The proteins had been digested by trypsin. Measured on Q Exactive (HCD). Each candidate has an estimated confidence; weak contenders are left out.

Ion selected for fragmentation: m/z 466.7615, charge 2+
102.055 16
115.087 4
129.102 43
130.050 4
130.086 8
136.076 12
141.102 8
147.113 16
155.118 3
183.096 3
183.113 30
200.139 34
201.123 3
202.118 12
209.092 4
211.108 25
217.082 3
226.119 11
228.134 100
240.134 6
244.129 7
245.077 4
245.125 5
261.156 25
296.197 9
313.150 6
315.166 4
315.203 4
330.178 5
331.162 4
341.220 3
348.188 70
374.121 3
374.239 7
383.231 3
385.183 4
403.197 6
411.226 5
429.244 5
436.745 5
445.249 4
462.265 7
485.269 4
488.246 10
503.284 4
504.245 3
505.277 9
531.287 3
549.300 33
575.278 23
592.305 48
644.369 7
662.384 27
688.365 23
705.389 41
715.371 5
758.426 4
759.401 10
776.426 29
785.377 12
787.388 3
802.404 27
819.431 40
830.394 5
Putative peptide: INISR(+0.98)SNK
How sure: very likely, 90%
Could also be: n/a
Mass error: -0.3 ppm
Share of listed intensity explained: 67%
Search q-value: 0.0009
Residues the ladder does not order: none
Identified fragments: 147.113 y1 | 261.156 y2 | 348.188 y3 | 505.277 y4 | 592.305 y5 | 705.389 y6 | 819.431 y7 | 228.134 b2 | 341.220 b3 | 129.102 y1-H2O | 130.086 y1-NH3 | 244.129 y2-NH3 | 330.178 y3-H2O | 331.162 y3-NH3 | 488.246 y4-NH3 | 575.278 y5-NH3 | 688.365 y6-NH3 | 802.404 y7-NH3 | 211.108 b2-NH3 | 411.226 b4-NH3 | 200.139 a2 | 183.113 IS-H2O internal | 201.123 IS internal | 245.125 SR(+0.98) internal | 315.166 NIS internal